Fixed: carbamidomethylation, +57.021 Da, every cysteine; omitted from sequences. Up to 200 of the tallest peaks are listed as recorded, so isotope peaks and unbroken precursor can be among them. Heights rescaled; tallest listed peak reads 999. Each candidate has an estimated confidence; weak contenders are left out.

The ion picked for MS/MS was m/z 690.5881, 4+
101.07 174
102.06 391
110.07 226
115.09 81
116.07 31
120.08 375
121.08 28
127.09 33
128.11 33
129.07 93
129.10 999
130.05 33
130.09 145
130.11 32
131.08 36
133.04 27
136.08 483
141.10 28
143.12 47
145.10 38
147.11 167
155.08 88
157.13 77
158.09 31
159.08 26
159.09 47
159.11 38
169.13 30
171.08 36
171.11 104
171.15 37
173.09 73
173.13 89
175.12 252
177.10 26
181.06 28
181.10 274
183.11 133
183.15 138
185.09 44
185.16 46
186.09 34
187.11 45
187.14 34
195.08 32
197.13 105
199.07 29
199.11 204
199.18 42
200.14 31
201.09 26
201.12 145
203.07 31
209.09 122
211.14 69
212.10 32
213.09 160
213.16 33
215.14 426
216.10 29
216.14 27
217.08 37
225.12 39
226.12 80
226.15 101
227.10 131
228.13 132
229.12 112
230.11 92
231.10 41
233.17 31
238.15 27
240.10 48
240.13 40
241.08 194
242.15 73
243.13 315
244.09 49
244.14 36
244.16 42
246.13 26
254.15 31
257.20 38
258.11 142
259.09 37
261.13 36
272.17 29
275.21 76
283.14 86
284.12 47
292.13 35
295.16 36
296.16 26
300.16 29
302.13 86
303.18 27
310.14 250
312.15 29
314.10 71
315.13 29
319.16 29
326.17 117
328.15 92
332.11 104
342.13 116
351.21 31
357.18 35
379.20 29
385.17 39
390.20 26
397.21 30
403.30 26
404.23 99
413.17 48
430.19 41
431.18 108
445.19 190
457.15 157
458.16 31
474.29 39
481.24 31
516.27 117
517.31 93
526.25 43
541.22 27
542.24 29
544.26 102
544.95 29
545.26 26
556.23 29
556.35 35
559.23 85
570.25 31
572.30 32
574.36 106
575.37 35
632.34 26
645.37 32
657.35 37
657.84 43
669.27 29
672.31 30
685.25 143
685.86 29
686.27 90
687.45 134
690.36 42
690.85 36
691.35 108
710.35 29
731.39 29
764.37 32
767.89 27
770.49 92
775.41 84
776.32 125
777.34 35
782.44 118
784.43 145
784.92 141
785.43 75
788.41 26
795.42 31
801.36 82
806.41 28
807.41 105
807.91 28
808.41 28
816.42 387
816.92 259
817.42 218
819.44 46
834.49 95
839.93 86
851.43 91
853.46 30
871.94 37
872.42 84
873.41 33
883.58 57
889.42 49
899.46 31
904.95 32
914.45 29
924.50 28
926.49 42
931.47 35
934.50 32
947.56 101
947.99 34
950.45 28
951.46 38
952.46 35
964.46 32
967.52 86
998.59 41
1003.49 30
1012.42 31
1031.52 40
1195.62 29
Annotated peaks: 147.11 y1 +K; 275.21 y2 +K; 403.30 y3 +K; 574.36 y5 +GN; 687.45 y6 +L; 834.49 y7 +M(ox); 947.56 y8 +I; 474.29 y8++; 767.89 y13++; 816.42 y14++ +P; 931.47 y16++ +TE; 243.13 b2 +IE; 445.19 b4 +SD; 544.26 b5 +V; 672.31 b6 +Q; 801.36 b7 +E; 129.10 y1-H2O; 130.09 y1-NH3; 770.49 y7-CH4SO; 998.59 y9-CH4SO; 807.41 y14-H2O++; 871.94 y15-H2O++; 872.42 y15-NH3++; 899.46 y16-CH4SO++; 225.12 b2-H2O; 312.15 b3-H2O; 526.25 b5-H2O; 215.14 a2; 516.27 a5; 284.12 internal-SDV-H2O; 302.13 internal-SDV; 310.14 internal-EPT-H2O; 314.10 internal-ESD-H2O; 328.15 internal-EPT; 332.11 internal-ESD; 342.13 internal-PED; 357.18 internal-VQE; 430.19 internal-SDVQ; 431.18 internal-ESDV; 457.15 internal-PEDD; 669.27 internal-PTEPED; 101.07 immonium Q; 102.06 immonium E; 130.11 y1-H2O M+1; 244.14 b2 M+1; 545.26 b5 M+1; 575.37 y5 M+1; 807.91 y14-H2O++ M+1; 808.41 y14-H2O++ M+2; 816.92 y14++ M+1; 817.42 y14++ M+2
ID: IESDVQEPTEPEDDLDIM(ox)LGNKKK (prob. 0.90)
Modified residues: oxidation on M18
Chemical formula: C116H191N29O46S
Monoisotopic mass: 2758.3219 Da
Precursor mass error: +0.5 ppm
Backbone bonds with an ion: 15 of 23
Protein: Eukaryotic translation initiation factor 2 subunit 2 (EIF2S2, P20042)
Location: 103-126
Taxon: Homo sapiens
Observed mass: 2758.323 Da

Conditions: Organism of origin: Homo sapiens. Sample conditions: material: primary fibroblasts; treatment: untreated control; extract: nuclear protein fraction; method: LC-MS/MS Q Exactive, data-dependent, label-free. Proteolysis: trypsin. Precursor fragmentation: HCD.